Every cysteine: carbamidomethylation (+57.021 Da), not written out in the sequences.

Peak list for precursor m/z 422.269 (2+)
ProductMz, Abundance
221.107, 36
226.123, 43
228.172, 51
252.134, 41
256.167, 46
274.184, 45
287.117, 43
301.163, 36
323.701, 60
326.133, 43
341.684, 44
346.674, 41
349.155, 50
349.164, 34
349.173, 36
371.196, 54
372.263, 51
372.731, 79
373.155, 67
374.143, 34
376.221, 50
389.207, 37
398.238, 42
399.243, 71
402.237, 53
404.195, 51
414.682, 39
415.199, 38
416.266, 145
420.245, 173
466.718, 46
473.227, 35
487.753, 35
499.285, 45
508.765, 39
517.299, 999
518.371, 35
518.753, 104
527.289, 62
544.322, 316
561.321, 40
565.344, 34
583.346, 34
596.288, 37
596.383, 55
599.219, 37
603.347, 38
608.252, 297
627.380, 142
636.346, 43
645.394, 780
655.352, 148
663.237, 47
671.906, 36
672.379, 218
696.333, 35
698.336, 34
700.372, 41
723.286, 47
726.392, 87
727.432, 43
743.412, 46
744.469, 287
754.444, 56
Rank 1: VVKPTATK, probability 98%
Formula: C38H70N10O11; Calculated monoisotopic mass: 842.5226 Da; Backbone bonds with an ion: 5 of 7; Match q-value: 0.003; Measured neutral mass: 842.523 Da; Order not fixed by the main ion series: T5-A6, T7-K8
Ion assignments:
228.172	int. VK
371.196	int. PTAT
372.731	y7++
398.238	int. KPTA
402.237	y4-H2O+
420.245	y4+
499.285	y5-H2O+
517.299	y5+
596.383	b6+
627.380	y6-H2O+
645.394	y6+
727.432	y7-NH3+
744.469	y7+

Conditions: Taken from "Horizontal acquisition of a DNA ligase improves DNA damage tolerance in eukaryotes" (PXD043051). The sample originates from Adineta vaga. Experimental condition: material: whole animal soluble protein extract. The protein sample was treated with trypsin for digestion. Mass spectrometer: timsTOF Pro.